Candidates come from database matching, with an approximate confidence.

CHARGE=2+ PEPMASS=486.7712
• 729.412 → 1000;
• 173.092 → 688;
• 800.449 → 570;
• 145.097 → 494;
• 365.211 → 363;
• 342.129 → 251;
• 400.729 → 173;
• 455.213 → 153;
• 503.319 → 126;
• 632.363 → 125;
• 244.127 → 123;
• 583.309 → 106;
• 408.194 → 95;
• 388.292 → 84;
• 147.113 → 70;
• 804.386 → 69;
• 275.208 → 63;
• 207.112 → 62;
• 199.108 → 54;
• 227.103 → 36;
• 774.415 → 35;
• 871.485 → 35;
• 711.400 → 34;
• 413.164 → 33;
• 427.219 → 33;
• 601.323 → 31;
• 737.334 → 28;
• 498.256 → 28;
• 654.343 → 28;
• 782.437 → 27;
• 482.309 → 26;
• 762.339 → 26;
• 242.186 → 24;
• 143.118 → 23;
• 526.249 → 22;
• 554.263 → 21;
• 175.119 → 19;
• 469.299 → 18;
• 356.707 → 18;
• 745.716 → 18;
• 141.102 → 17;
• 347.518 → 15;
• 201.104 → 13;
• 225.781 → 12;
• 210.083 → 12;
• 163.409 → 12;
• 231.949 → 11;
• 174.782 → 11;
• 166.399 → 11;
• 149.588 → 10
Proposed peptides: {"TAAPEDLKK": "high"}
Chemical formula: C42H73N11O15; Monoisotopic mass: 971.5288 Da; Error: -0.9 ppm; Matched intensity: 86%; Bond coverage: 8 of 8; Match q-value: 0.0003; Protein match: Chaperone protein dnaJ 2 (ATJ2, P42825); Location: 24-32
Peak annotations: 145.097 a2, 147.113 y1, 173.092 b2, 199.108 int PE-CO, 227.103 int PE, 242.186 int LK, 244.127 b3, 275.208 y2, 342.129 int PED, 365.211 y6++, 388.292 y3, 400.729 y7++, 413.164 int APED, 455.213 int PEDL, 503.319 y4, 583.309 int PEDLK, 632.363 y5, 711.400 y6-H2O, 729.412 y6, 782.437 y7-H2O, 800.449 y7, 871.485 y8

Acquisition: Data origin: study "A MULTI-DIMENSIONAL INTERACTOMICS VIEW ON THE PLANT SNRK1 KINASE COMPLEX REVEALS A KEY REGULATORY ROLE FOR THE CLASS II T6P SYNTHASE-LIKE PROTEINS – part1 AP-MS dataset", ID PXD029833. The analysed material came from Arabidopsis thaliana. The proteins were cleaved with trypsin.